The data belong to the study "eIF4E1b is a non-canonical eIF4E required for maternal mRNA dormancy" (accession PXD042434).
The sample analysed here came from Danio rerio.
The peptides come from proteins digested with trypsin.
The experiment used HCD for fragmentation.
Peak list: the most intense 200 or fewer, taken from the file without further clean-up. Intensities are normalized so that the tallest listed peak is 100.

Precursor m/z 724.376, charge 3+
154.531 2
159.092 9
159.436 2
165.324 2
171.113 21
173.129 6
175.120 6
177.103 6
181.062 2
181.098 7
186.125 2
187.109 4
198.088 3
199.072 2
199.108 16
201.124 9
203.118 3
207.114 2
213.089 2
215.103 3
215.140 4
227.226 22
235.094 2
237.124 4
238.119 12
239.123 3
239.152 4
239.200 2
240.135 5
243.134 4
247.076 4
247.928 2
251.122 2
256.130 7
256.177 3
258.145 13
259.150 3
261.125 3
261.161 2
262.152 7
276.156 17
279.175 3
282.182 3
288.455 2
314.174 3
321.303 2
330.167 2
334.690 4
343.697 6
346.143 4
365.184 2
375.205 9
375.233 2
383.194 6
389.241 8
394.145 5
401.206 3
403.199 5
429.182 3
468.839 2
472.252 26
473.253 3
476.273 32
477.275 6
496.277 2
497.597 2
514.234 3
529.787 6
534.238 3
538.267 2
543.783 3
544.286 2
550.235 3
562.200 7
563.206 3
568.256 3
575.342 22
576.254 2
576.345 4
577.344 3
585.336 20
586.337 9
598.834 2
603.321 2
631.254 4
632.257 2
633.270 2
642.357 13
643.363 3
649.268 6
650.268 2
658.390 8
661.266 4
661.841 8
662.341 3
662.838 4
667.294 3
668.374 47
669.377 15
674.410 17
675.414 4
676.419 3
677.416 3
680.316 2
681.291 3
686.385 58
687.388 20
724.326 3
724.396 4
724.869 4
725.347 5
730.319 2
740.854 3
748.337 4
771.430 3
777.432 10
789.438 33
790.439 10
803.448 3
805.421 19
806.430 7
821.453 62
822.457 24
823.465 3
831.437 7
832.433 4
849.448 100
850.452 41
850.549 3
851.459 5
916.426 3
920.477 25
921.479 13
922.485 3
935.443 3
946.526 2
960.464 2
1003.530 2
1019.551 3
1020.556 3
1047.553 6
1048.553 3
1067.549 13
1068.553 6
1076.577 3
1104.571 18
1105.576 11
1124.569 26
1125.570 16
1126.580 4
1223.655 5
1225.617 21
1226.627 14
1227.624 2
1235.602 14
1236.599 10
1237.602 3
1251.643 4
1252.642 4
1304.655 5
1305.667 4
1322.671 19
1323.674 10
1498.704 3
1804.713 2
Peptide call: VRTDITYPTGFMDVVSIEK - 0.99
Explained intensity: 76% | Backbone bonds with an ion: 15 of 18 | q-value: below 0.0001 | Protein's organism: Danio rerio | Order taken from the database: V1-R2, T3-D4, E18-K19
Fragment assignments: int PT-28 = 171.11, int SI-28 = 173.13, int PT-18 = 181.10, int VS = 187.11, int PT = 199.11, int SI = 201.12, int DV = 215.10, int IT = 215.14, int PTG-18 = 238.12, int PTG-18 iso1 = 239.12, b2-17 = 239.15, int IE = 243.13, int MD = 247.08, int PTG = 256.13, b2 = 256.18, y2-18 = 258.15, y2-18 iso1 = 259.15, int YP = 261.13, y2 = 276.16, int DVV = 314.17, int TDI = 330.17, b6-18(2+) = 334.69, b6(2+) = 343.70, int MDV = 346.14, y3 = 389.24, int FMD = 394.15, int DVVS = 401.21, int PTGF = 403.20, b4 = 472.25, b4 iso1 = 473.25, y4 = 476.27, y4 iso1 = 477.28, int PTGFM = 534.24, b10-18(2+) = 543.78, b10-18(2+) iso1 = 544.29, y5 = 575.34, y5 iso1 = 576.35, y5 iso2 = 577.34, b5 = 585.34, b5 iso1 = 586.34, int PTGFMD = 649.27, int PTGFMD iso1 = 650.27, a6 = 658.39, y12(2+) = 661.84, y12(2+) iso1 = 662.34, y12(2+) iso2 = 662.84, b6-18 = 668.37, b6-18 iso1 = 669.38, y6 = 674.41, y6 iso1 = 675.41, y6 iso2 = 676.42, b6 = 686.39, b6 iso1 = 687.39, y7-18 = 771.43, y7 = 789.44, y7 iso1 = 790.44, a7 = 821.45, a7 iso1 = 822.46, a7 iso2 = 823.47, b7-18 = 831.44, b7 = 849.45, b7 iso1 = 850.45, b7 iso2 = 851.46, y8 = 920.48, y8 iso1 = 921.48, y8 iso2 = 922.49, a9 = 1019.55, a9 iso1 = 1020.56, b9 = 1047.55, b9 iso1 = 1048.55, y9 = 1067.55, y9 iso1 = 1068.55, a10 = 1076.58, b10 = 1104.57, b10 iso1 = 1105.58, y10 = 1124.57, y10 iso1 = 1125.57, y10 iso2 = 1126.58, y11 = 1225.62, y11 iso1 = 1226.63, y11 iso2 = 1227.62, b11 = 1251.64, b11 iso1 = 1252.64, y12-18 = 1304.66, y12-18 iso1 = 1305.67, y12 = 1322.67, y12 iso1 = 1323.67